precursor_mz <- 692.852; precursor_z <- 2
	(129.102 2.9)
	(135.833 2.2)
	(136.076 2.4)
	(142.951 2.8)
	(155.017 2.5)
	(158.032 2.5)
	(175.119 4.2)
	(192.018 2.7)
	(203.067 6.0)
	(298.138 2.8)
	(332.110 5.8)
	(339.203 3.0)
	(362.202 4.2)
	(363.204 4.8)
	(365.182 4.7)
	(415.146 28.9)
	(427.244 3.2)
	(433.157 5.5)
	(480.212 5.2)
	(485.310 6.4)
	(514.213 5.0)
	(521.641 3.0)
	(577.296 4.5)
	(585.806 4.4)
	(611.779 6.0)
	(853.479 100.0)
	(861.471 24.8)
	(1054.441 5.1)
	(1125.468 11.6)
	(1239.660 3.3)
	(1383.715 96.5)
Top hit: SDETVPEAAPVAAK
Estimated probability: 90%
Next best: -
Mods: none
Matched intensity: 45%
Bond coverage: 5 of 13
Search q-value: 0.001
From protein: Neurofilament heavy polypeptide-like (LOC113499990, A0A7E5W7G3)
Residues: 216-229
Precursor neutral mass: 1383.689 Da
Residues whose order the peaks leave open: S1-D2, P6-A9, P10-K14
Peak labels: 485.310 y5 | 853.479 y9 | 427.244 y9++ | 203.067 b2 | 332.110 b3 | 433.157 b4 | 129.102 y1-H2O | 415.146 b4-H2O | 514.213 b5-H2O | 339.203 internal-AAPV

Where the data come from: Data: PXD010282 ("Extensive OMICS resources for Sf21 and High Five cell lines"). Species in the dataset: Spodoptera frugiperda and Trichoplusia ni. The sample was digested using trypsin. Fragments with a clear isotope pattern were recalculated as singly charged ions.